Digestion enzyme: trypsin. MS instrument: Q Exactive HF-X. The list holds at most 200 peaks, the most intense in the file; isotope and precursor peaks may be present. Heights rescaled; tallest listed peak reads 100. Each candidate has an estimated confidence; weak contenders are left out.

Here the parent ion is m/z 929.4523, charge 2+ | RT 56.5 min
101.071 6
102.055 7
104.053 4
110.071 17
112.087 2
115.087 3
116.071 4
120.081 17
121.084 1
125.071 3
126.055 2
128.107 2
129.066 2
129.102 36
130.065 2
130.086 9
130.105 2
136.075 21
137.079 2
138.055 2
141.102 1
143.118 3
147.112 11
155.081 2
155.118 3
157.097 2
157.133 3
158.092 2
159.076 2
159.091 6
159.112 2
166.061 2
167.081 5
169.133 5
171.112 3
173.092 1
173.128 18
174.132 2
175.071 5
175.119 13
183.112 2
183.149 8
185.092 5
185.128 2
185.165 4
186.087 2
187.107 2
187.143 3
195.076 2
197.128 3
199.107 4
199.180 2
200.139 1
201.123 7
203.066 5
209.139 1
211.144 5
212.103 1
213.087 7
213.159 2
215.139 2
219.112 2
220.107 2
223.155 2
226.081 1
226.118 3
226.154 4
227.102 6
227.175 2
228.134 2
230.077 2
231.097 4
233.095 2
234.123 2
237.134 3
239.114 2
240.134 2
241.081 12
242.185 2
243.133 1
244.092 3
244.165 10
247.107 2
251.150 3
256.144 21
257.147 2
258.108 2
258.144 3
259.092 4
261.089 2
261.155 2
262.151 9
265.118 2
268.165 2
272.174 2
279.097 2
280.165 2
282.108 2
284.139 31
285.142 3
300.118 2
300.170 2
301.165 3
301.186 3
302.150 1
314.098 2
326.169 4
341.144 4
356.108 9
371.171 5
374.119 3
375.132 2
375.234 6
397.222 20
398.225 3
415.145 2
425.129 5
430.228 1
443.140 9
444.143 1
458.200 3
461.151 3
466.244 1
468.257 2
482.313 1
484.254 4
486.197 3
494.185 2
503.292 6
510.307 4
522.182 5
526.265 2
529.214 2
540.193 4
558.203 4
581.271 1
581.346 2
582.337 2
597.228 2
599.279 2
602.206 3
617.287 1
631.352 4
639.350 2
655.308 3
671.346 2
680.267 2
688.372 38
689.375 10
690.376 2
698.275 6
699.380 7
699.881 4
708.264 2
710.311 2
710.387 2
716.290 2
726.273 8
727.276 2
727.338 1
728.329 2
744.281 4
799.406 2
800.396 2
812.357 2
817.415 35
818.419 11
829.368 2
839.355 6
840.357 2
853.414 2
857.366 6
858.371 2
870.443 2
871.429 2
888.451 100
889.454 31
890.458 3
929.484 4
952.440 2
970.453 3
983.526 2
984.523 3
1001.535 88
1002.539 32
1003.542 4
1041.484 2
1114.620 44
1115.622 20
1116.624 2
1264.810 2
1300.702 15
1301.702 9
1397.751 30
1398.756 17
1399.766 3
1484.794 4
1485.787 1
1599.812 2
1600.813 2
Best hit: EEDSPWLLAEGQQLSR, very strong
Theoretical neutral mass: 1856.8905 Da
Precursor mass error: -0.2 ppm
Interpreted peaks: imm. Q at 101.071 | a(1) at 102.055 | imm. R-NH3 at 112.087 | internal SP-CO at 157.097 | internal LA-CO at 157.133 | y(1)-NH3 at 158.092 | imm. W at 159.091 | internal SP-H2O at 167.081 | internal LS-CO at 173.128 | internal LS-CO M+1 at 174.132 | internal DS-CO at 175.071 | y(1) at 175.119 | internal LS-H2O at 183.112 | internal SP at 185.092 | internal LA at 185.128 | internal GQ at 186.087 | internal LL-CO at 199.180 | internal LS at 201.123 | internal DS at 203.066 | internal LL at 227.175 | a(2) at 231.097 | b(2)-H2O at 241.081 | internal PW-CO at 256.144 | internal PW-CO M+1 at 257.147 | internal AEG at 258.108 | b(2) at 259.092 | y(2) at 262.151 | internal WL-CO at 272.174 | internal DSP-H2O at 282.108 | internal PW at 284.139 | internal PW M+1 at 285.142 | internal DSP at 300.118 | internal WL at 300.170 | b(3)-H2O at 356.108 | internal SPW at 371.171 | b(3) at 374.119 | y(3) at 375.234 | internal PWL at 397.222 | internal PWL M+1 at 398.225 | b(4)-H2O at 443.140 | b(4)-H2O M+1 at 444.143 | b(4) at 461.151 | internal SPWL at 484.254 | internal DSPW at 486.197 | y(4) at 503.292 | internal PWLL at 510.307 | b(5)-H2O at 540.193 | b(5) at 558.203 | internal PWLLA at 581.346 | y(5) at 631.352 | y(6)-NH3 at 671.346 | y(6) at 688.372 | y(6) M+1 at 689.375 | y(6) M+2 at 690.376 | y(12)^2 at 699.380 | y(12)^2 M+1 at 699.881 | internal PWLLAE at 710.387 | a(6) at 716.290 | b(6)-H2O at 726.273 | b(6)-H2O M+1 at 727.276 | b(6) at 744.281 | y(7)-H2O at 799.406 | y(7) at 817.415 | y(7) M+1 at 818.419 | a(7) at 829.368 | b(7)-H2O at 839.355 | b(7)-H2O M+1 at 840.357 | b(7) at 857.366 | b(7) M+1 at 858.371 | y(8)-H2O at 870.443 | y(8)-NH3 at 871.429 | y(8) at 888.451 | y(8) M+1 at 889.454 | y(8) M+2 at 890.458 | b(8)-H2O at 952.440 | b(8) at 970.453 | y(9)-H2O at 983.526 | y(9) at 1001.535 | y(9) M+1 at 1002.539 | y(9) M+2 at 1003.542 | b(9) at 1041.484 | y(10) at 1114.620 | y(10) M+1 at 1115.622 | y(10) M+2 at 1116.624 | y(11) at 1300.702 | y(11) M+1 at 1301.702 | y(12) at 1397.751 | y(12) M+1 at 1398.756 | y(12) M+2 at 1399.766 | y(13) at 1484.794 | y(13) M+1 at 1485.787 | y(14) at 1599.812 | y(14) M+1 at 1600.813